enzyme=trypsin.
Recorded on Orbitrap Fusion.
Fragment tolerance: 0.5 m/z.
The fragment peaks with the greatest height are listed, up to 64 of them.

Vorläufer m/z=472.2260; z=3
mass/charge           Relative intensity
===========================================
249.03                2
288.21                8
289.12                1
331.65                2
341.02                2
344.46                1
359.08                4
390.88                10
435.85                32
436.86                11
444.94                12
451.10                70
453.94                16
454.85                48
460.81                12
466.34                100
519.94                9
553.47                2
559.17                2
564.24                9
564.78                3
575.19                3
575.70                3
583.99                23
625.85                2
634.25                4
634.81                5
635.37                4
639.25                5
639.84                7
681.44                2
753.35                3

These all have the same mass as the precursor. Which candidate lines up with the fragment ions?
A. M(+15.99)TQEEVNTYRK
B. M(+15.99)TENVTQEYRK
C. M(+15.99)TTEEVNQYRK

Which one? A, M(+15.99)TQEEVNTYRK.

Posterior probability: 99%
What each peak is: 466.34 is y3+; 681.44 is y5+; 390.88 is y6++; 519.94 is y8++; 583.99 is y9++; 249.03 is b2+